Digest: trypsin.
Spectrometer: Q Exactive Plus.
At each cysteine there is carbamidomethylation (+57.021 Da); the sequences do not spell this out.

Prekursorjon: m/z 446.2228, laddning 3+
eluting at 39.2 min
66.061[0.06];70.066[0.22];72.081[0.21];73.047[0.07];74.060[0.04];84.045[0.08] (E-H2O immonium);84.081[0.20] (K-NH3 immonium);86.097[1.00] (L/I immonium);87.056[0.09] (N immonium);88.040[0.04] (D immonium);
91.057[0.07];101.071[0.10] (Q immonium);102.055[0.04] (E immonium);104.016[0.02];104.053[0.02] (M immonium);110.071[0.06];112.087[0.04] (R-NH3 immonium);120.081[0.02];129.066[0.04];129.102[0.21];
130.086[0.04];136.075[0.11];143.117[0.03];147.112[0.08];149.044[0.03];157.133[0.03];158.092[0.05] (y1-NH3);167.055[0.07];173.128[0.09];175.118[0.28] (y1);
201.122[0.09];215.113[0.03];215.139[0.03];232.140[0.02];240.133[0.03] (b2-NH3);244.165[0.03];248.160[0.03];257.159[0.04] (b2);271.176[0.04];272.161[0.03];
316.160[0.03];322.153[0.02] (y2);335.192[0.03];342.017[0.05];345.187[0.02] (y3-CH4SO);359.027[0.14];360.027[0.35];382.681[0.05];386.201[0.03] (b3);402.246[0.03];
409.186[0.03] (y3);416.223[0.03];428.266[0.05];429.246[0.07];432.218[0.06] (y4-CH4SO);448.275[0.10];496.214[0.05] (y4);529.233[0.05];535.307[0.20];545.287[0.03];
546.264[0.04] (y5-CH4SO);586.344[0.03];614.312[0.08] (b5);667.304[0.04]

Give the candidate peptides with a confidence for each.
  KQELDLNSSM[Oxidation]R 0.99

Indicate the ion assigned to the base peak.
m/z 86.097 = L/I immonium; the immonium ion of leucine or isoleucine.

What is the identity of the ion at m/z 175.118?
Peak m/z 175.118 -> y1: the last residue (R), charge 1+.

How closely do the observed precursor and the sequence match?
Computed m/z 446.2224, giving +1.0 ppm error.